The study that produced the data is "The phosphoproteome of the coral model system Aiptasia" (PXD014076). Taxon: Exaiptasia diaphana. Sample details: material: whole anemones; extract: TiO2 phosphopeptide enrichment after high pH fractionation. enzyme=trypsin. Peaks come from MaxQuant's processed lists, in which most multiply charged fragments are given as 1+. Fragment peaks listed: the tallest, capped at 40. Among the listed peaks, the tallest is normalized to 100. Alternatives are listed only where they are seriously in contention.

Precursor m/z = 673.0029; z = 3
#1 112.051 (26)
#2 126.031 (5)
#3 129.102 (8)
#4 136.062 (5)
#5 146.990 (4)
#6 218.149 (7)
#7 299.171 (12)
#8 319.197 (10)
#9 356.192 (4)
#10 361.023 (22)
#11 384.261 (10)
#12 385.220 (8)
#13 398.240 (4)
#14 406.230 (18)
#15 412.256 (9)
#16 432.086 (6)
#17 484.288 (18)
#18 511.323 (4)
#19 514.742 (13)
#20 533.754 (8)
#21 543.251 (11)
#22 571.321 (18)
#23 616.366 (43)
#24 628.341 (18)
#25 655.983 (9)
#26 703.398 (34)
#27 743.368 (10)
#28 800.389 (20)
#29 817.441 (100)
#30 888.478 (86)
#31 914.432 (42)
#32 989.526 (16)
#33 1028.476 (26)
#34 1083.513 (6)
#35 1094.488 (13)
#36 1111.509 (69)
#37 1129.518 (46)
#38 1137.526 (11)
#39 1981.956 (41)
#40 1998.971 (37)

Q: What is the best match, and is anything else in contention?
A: RLDVSGN(deam)GNNTANSPISTAK, 99%

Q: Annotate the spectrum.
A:
129.102  y1-18
218.149  y2
319.197  y3
385.220  b3
406.230  y4
484.288  b4
514.742  b10^2
571.321  b5
616.366  y6
628.341  b6
703.398  y7
743.368  b7
800.389  b8
817.441  y8
888.478  y9
914.432  b9
989.526  y10
1028.476  b10
1111.509  b11-18
1129.518  b11

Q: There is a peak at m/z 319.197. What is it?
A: The signal at m/z 319.197 corresponds to y3, namely the last 3 residues (TAK), charge 1+.

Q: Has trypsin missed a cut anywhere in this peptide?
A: 1: after R1.

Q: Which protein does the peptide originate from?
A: RNA helicase (A0A913XRY6), residues 5 to 24; it is shared, with other genes numbering 1.